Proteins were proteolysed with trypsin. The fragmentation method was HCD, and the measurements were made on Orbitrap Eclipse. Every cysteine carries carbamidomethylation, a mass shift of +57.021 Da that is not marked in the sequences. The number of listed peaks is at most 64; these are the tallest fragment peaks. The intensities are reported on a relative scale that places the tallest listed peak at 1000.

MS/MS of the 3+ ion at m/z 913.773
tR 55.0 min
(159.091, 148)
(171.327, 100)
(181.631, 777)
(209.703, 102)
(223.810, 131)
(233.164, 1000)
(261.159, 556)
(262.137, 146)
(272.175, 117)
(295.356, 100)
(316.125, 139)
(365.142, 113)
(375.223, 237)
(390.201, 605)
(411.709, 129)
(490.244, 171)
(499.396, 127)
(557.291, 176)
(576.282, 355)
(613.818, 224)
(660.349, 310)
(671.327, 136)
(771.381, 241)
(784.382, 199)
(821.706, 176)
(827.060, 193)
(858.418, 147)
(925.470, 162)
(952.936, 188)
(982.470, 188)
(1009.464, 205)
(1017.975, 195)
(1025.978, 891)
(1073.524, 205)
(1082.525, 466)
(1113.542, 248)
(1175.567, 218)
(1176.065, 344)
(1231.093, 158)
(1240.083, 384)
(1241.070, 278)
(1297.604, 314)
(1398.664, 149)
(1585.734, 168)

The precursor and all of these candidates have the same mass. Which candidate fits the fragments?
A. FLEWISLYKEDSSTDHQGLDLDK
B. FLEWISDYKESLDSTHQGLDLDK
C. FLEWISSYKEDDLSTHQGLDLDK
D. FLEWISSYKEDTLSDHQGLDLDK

FLEWISSYKEDDLSTHQGLDLDK, choice C.

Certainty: secure, 99%
Annotated peaks:
a2: 233.164
y18++: 1025.978
b3: 390.201
b2: 261.159
y19++: 1082.525
y21++: 1240.083
b4: 576.282
y20++ M+1: 1176.065
y6: 660.349
y10: 1113.542
y7-NH3: 771.381
y3: 375.223
y11++: 613.818
y20++: 1175.567
y19-H2O++: 1073.524
y21+++: 827.060
y17++: 982.470
y10++: 557.291
y4: 490.244
y14: 1585.734
y8: 925.470
b21-NH3++: 1231.093
b11: 1398.664
imm W: 159.091
y2: 262.137
y12++: 671.327